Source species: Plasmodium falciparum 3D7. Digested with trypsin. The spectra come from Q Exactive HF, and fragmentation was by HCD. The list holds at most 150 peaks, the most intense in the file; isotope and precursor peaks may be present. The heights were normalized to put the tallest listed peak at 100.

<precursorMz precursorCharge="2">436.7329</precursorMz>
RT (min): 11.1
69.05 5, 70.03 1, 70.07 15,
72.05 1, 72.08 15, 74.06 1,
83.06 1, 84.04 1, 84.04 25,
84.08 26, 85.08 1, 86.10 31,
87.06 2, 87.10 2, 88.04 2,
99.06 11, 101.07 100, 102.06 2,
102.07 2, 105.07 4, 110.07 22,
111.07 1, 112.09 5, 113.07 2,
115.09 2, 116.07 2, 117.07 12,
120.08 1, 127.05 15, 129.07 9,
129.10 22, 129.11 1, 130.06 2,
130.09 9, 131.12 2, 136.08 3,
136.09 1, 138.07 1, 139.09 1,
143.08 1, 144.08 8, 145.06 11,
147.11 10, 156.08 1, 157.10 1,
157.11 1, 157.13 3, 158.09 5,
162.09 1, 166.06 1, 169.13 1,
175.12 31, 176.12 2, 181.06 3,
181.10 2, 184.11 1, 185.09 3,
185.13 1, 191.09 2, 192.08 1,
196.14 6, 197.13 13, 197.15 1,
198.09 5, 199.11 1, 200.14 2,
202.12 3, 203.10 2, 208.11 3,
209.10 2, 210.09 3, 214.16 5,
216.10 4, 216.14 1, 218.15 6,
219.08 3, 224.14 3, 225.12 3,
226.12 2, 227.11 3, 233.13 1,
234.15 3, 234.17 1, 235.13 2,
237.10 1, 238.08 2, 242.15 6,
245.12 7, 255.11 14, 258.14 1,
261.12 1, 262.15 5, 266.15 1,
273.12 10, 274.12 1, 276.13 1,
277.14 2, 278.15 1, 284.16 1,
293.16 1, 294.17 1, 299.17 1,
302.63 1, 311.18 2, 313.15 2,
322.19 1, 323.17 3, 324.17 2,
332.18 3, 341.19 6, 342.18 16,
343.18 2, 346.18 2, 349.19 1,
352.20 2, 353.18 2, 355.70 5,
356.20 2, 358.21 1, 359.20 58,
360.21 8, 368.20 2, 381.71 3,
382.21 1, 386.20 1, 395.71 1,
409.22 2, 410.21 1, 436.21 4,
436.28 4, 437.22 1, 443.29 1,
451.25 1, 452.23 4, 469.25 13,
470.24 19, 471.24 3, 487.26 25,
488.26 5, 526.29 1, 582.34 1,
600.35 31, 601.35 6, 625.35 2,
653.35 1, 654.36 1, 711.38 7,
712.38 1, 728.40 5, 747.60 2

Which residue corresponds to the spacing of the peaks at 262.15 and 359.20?
Delta = 97.05; match: proline (P) (residue mass 97.05).

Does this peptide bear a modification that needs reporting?
No, none to report.

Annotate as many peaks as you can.
175.12 = y1 | 262.15 = y2 | 359.20 = y3 | 487.26 = y4 | 600.35 = y5 | 728.40 = y6 | 145.06 = b2 | 273.12 = b3 | 386.20 = b4 | 157.11 = y1-18 | 158.09 = y1-17 | 341.19 = y3-18 | 342.18 = y3-17 | 469.25 = y4-18 | 470.24 = y4-17 | 235.13 = y4-18^2+ | 582.34 = y5-18 | 711.38 = y6-17 | 355.70 = y6-18^2+ | 127.05 = b2-18 | 255.11 = b3-18 | 368.20 = b4-18 | 117.07 = a2 | 245.12 = a3 | 358.21 = a4 | 157.10 = internal PS-28 | 185.09 = internal PS | 198.09 = internal SQ-18 | 214.16 = internal QI-28 | 216.10 = internal SQ | 226.12 = internal QP | 242.15 = internal QI | 313.15 = internal QPS | 70.07 = imm(P) | 84.04 = imm(Q-17) | 86.10 = imm(L/I) | 101.07 = imm(Q) | 112.09 = imm(R-17) | 129.11 = imm(R) | 87.10 = imm(L/I) 13C | 102.07 = imm(Q) 13C | 176.12 = y1 13C | 274.12 = b3 13C | 343.18 = y3-17 13C | 356.20 = y6-18^2+ 13C | 360.21 = y3 13C | 471.24 = y4-17 13C | 488.26 = y4 13C | 601.35 = y5 13C | 712.38 = y6-17 13C

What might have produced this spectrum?
* GSQIQPSR [99%]

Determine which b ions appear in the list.
b2, b3 and b4.

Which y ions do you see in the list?
y1, y2, y3, y4, y5 and y6.

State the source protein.
Antigen UB05 (PF3D7_1038000.2, A0A143ZXE4), residues 2 to 9 (shared; other genes: 1).